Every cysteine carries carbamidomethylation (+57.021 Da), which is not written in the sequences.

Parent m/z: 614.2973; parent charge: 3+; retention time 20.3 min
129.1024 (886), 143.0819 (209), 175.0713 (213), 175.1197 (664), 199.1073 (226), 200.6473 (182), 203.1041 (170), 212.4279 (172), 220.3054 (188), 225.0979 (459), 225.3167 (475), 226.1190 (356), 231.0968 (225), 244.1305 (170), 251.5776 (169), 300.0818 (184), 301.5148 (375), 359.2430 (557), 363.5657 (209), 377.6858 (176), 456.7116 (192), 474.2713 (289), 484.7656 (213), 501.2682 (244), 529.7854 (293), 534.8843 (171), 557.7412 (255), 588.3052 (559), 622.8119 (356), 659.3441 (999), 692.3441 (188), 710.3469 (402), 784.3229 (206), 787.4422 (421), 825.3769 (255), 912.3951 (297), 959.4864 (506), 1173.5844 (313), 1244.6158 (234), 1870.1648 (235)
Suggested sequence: AATESHADVGDKANDAIR
Confidence: 99%
Mods: none; Precursor mass error: -0.6 ppm; Backbone bonds with an ion: 12 of 17; Measured neutral mass: 1839.870 Da; Order not shown by the fragments: E4-H6, G10-D11, A16-I17
Annotation: y1 = 175.1197, y3 = 359.2430, y4 = 474.2713, y5 = 588.3052, y6 = 659.3441, y7 = 787.4422, y9 = 959.4864, y10(2+) = 529.7854, y11 = 1173.5844, y12 = 1244.6158, y12(2+) = 622.8119, b2 = 143.0819, b3 = 244.1305, b3-18 = 226.1190, b17-17(2+) = 825.3769, int(TE-28) = 203.1041, int(SH) = 225.0979, int(TE) = 231.0968

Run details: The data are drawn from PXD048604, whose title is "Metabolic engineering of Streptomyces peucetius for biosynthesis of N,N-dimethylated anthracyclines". Taxonomy: Streptomyces peucetius subsp. caesius. The sample was digested using trypsin. Mass spectrometer: Q Exactive HF. Fragmentation method: HCD.